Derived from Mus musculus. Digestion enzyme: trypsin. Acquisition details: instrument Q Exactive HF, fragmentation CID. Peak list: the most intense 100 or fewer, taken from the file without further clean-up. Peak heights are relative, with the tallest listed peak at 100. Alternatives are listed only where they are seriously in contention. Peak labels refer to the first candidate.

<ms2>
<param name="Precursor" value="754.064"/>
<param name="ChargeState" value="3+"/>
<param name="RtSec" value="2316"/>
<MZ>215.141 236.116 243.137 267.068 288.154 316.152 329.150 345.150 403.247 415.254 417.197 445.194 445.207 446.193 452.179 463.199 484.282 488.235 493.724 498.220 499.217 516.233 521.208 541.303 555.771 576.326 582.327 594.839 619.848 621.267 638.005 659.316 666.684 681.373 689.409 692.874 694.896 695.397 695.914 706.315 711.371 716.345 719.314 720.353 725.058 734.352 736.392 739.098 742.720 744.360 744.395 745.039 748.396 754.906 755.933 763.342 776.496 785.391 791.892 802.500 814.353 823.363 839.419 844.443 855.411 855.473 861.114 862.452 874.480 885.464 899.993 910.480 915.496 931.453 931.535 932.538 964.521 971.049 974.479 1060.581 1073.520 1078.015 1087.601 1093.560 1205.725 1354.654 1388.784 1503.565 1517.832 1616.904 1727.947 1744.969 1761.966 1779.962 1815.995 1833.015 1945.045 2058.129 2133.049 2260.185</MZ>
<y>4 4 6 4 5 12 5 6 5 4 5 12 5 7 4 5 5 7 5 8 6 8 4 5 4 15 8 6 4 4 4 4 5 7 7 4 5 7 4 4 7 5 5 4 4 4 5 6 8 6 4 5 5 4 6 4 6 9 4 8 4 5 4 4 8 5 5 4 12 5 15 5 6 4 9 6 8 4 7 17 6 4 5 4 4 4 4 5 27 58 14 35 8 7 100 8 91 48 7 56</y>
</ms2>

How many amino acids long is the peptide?
The peptide is 19 residues long.

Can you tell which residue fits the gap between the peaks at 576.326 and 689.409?
They sit 113.083 apart, and that matches leucine or isoleucine (L/I) (residue mass 113.084).

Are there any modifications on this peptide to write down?
Yes (carbamidomethylation on C16).

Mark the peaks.
* 288.154 = a3
* 316.152 = b3
* 417.197 = a4
* 445.194 = b4
* 446.193 = b4 isotope
* 488.235 = a5
* 498.220 = b5-H2O
* 516.233 = b5
* 576.326 = y4
* 594.839 = y9 2+
* 689.409 = y5
* 694.896 = y11 2+
* 695.397 = y11 2+ isotope
* 725.058 = y18 3+
* 748.396 = p-NH3 3+
* 802.500 = y6
* 899.993 = y15-NH3 2+
* 931.535 = y7
* 932.538 = y7 isotope
* 964.521 = y16-NH3 2+
* 1060.581 = y8
* 1388.784 = y11
* 1517.832 = y12
* 1616.904 = y13
* 1727.947 = y14-NH3
* 1744.969 = y14
* 1815.995 = y15
* 1945.045 = y16
* 2058.129 = y17
* 2260.185 = p

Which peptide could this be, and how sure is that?
- SDLEAQVESLKEELLC[+57.0215]LKR (confident, 99%)